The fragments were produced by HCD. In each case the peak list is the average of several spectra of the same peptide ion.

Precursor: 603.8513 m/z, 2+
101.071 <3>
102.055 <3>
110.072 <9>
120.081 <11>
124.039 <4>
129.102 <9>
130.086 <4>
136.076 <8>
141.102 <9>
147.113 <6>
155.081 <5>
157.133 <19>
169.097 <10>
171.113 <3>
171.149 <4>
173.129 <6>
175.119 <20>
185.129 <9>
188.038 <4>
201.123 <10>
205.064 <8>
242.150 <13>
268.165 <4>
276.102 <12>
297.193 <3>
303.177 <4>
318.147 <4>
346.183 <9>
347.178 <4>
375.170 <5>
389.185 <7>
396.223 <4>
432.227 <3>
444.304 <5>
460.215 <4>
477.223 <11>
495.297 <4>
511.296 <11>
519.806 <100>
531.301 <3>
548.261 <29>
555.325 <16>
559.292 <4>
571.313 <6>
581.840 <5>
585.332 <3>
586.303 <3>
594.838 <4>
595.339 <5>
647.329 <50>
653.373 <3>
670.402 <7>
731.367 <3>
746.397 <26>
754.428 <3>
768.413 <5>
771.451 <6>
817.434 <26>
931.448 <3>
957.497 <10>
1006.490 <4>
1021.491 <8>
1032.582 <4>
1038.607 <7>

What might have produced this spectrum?
PAPGITPELRR
Estimated confidence: very high

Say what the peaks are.
y1 at 175.119; y3 at 444.304; y5 at 670.402; y6 at 771.451; y9 at 1038.607; y9^2+ at 519.806; y10^2+ at 555.325; b2 at 169.097; b10 at 1032.582; y5-NH3 at 653.373; y6-NH3 at 754.428; y9-NH3^2+ at 511.296; a2 at 141.102; prec-NH3^2+ at 595.339; PGI internal at 268.165; imm. E at 102.055

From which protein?
Biotin carboxylase (accC, P24182), residues 244 to 254.

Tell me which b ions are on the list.
b2 and b10.